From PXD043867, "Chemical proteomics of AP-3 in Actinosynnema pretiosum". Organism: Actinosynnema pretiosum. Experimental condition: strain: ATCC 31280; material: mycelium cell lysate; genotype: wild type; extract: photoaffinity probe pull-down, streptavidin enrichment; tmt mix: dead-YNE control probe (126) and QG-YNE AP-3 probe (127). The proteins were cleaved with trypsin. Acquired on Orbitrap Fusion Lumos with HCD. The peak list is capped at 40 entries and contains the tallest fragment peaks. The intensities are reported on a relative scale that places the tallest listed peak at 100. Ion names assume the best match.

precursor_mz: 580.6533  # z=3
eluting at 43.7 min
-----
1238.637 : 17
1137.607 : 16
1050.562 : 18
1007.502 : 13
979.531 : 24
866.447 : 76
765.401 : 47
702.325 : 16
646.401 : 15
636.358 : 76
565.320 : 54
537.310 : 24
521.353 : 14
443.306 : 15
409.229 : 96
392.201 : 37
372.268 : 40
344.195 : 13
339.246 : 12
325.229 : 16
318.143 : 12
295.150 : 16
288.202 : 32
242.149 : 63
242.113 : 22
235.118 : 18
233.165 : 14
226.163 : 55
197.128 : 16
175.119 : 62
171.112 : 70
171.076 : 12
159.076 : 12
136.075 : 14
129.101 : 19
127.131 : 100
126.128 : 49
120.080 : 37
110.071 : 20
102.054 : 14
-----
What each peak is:
m/z 175.119: y1 +R
m/z 409.229: y3 +PH
m/z 565.320: y5 +GV
m/z 636.358: y6 +A
m/z 765.401: y7 +E
m/z 866.447: y8 +T
m/z 979.531: y9 +L
m/z 1050.562: y10 +A
m/z 1137.607: y11 +S
m/z 1238.637: y12 +T
m/z 171.112: b2 +LG
m/z 242.149: b3 +A
m/z 295.150: y2-NH3
m/z 392.201: y3-NH3
m/z 159.076: int(SA)
m/z 197.128: int(VP)
m/z 235.118: int(PH)
m/z 102.054: E immonium
m/z 110.071: H immonium
m/z 120.080: F immonium
Plausible peptides:
* LGALFTSALTEAGVPHR	99%
Chemical formula: C78H126N22O23
Mass error: +0.8 ppm
Share of listed intensity explained: 61%
Backbone bonds with an ion: 12 of 16
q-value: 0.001
Source protein: Glutamate-1-semialdehyde 2,1-aminomutase (hemL, A0AA45R287)
Neutral mass: 1738.938 Da
Order not fixed by the main ion series: L1-G2, L4-F5, G13-V14, P15-H16